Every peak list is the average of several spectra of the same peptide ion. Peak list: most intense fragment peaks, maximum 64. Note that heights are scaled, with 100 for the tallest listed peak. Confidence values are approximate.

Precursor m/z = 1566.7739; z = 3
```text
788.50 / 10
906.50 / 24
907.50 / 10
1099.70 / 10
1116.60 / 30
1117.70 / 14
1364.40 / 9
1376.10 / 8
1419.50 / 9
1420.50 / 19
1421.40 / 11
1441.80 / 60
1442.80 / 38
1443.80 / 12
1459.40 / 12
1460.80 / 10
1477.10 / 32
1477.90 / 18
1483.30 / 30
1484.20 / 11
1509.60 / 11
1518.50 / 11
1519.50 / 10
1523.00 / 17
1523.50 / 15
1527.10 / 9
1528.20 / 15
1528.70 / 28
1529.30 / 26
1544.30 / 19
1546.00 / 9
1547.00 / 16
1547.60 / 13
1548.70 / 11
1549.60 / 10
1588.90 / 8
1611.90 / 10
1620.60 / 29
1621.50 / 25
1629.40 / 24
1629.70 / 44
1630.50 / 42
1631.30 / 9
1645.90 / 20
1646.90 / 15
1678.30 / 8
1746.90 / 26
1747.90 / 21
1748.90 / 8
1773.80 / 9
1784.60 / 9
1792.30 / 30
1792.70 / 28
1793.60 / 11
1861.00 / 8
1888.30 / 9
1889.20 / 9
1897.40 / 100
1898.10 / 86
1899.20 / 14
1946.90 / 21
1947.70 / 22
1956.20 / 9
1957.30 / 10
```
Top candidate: DHPFFYVPEIVDELC[Carbamidomethyl]SPHVLTTELITGFPLDQAEGLSQEVR
Probability correct: 0.90
Modifications: carbamidomethylation on C15
Formula: C213H321N51O67S
Calculated mass: 4697.3000 Da
Bond coverage: 11 of 40
Protein match: Atypical kinase COQ8A, mitochondrial (Coq8a, Q5BJQ0)
Position in protein: 425-465
Protein's organism: Rattus norvegicus
Residues the ladder does not order: H2-V7, P8-C15, P17-L24, P29-D31, Q32-E34, G35-R41
Marked peaks:
  788.50 y(7)
  906.50 b(7)
  907.50 b(7) M+1
  1116.60 y(10)
  1117.70 y(10) M+1
  1376.10 y(25)^2+
  1419.50 y(26)^2+
  1420.50 b(24)^2+
  1441.80 y(13)
  1442.80 y(13) M+1
  1477.10 b(25)^2+
  1518.50 b(26)-H2O^2+
  1528.70 y(40)^3+
  1547.00 b(27)-H2O^2+ or y(28)-H2O^2+
  1588.90 y(14)
  1620.60 y(29)^2+ or b(28)-H2O^2+
  1629.70 b(28)^2+
  1645.90 y(15)
  1646.90 y(15) M+1
  1678.30 y(30)^2+ or b(29)^2+
  1746.90 y(16)
  1747.90 y(16) M+1
  1897.40 y(34)^2+
  1956.20 b(34)^2+

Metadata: Sample from Rattus norvegicus. The method of fragmentation was CID. Fragment tolerance: 0.5 m/z.